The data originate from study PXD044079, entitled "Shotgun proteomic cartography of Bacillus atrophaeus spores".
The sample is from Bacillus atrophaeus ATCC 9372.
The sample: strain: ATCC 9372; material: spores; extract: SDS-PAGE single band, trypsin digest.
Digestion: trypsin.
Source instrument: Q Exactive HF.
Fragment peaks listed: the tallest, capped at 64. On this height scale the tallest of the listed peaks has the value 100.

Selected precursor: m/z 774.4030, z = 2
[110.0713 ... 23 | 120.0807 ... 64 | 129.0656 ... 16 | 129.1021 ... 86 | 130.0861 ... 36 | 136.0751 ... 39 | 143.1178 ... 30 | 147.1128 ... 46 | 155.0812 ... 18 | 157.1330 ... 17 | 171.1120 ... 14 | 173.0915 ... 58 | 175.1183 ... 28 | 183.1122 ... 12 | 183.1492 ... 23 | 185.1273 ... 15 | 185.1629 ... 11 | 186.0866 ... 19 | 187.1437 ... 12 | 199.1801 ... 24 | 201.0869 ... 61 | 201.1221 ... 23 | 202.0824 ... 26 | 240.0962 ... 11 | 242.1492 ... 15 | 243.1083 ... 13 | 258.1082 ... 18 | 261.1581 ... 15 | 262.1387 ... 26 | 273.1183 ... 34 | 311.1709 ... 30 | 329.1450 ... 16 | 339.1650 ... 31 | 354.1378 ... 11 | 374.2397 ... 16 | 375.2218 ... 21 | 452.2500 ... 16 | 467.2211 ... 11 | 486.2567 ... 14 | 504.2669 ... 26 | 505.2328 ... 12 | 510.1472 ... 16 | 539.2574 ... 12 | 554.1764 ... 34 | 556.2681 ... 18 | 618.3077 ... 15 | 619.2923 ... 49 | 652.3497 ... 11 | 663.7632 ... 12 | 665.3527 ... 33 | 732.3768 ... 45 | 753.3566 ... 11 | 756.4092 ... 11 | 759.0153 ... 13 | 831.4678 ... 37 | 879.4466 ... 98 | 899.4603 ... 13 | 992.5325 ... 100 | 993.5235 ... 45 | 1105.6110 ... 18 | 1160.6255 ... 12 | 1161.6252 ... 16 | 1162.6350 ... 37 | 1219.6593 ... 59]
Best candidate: AEQGGIIFIDEIDK
Match probability: 99%
Mods: none
Molecular formula: C69H110N16O24
Calculated mass: 1546.7879 Da
Precursor mass error: +2.3 ppm
Bonds covered: 12 of 13
Protein's organism: Bacillus atrophaeus
Precursor neutral mass: 1546.791 Da
Stretches of unproven order: A1-E2
Ions assigned:
- y8, 992.5325
- y7, 879.4466
- y1-H2O, 129.1021
- Imm-F, 120.0807
- b2, 201.0869
- y11, 1219.6593
- a2, 173.0915
- y5, 619.2923
- y1, 147.1128
- y6, 732.3768
- y10, 1162.6350
- y1-NH3, 130.0861
- y12-H2O^2, 665.3527
- internal-GI-CO, 143.1178
- y4, 504.2669
- y2, 262.1387
- y3, 375.2218
- internal-QG, 186.0866
- b6, 556.2681
- internal-EQ, 258.1082
- y9, 1105.6110
- b3, 329.1450
- internal-IF, 261.1581
- internal-GI, 171.1120
- y4-H2O, 486.2567
- internal-QGG, 243.1083
- internal-FIDE, 505.2328
- internal-EQ-H2O, 240.0962